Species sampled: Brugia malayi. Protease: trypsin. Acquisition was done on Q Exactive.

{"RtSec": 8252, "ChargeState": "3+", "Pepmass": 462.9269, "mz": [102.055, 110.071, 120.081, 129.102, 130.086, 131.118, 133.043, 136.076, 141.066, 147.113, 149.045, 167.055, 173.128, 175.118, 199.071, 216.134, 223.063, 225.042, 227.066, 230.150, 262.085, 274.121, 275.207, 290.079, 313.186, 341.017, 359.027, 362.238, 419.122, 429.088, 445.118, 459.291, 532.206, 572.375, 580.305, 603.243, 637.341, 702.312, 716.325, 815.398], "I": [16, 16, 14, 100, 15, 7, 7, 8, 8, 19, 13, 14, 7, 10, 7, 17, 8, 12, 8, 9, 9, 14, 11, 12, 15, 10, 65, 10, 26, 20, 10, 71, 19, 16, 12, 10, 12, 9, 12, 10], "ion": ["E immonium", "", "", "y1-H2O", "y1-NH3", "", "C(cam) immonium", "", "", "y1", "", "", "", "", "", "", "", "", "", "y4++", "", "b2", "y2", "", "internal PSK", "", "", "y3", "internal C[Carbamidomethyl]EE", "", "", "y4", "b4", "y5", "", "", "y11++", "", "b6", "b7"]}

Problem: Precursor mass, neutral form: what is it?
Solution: The m/z less the proton mass (1.00728), all multiplied by 3, is 1385.759 Da.

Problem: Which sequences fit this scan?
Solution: IC[Carbamidomethyl]EEIAVIPSKK
Est. probability: 99%

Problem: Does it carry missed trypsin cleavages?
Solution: 1, C-terminal to K11.